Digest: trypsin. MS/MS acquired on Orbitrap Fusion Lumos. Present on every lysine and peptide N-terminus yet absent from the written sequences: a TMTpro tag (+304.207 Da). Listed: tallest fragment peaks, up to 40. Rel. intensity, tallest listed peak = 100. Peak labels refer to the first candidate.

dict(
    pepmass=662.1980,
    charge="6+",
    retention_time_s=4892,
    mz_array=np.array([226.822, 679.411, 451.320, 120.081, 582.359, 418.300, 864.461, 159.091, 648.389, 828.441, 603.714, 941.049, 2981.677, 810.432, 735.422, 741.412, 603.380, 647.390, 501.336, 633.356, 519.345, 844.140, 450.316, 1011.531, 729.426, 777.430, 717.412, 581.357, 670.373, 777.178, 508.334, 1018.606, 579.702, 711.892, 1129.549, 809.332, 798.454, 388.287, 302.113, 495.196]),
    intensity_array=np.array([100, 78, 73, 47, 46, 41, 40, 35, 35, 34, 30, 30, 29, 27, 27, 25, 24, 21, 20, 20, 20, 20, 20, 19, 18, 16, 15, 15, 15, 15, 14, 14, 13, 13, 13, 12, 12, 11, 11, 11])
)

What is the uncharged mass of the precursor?
The value is 3967.144 Da, the product of (m/z − 1.00728) and 6.

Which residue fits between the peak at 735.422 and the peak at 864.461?
The difference is 129.039, which corresponds to glutamate (E), residue mass 129.043.

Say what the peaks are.
451.320 (y1 +K) | 508.334 (y8^3) | 579.702 (y10^3 +VD) | 603.380 (y11^3 +A) | 1018.606 (y13^2 +PM) | 679.411 (y13^3) | 798.454 (y16^3 +NQD) | 844.140 (y17^3 +H) | 418.300 (b1 +I) | 519.345 (b2 +T) | 648.389 (b3 +E) | 735.422 (b4 +S) | 864.461 (b5 +E) | 1011.531 (b6 +F) | 501.336 (b2-H2O) | 717.412 (b4-H2O) | 495.196 (int(HNQD)) | 120.081 (immonium F) | 159.091 (immonium W) | 603.714 (y11^3+i)

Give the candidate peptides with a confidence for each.
ITESEFLWQHNQDPMAVDKLAEGIRK
Match confidence: 0.99
Could also be: none
Further peaks fit a co-eluting peptide: TTYASWDEFMK (3+, m/z 663.01): 582.359 (y2) | 670.373 (b3) | 729.426 (y3) | 741.412 (b4) | 828.441 (b5) | 1129.549 (b7)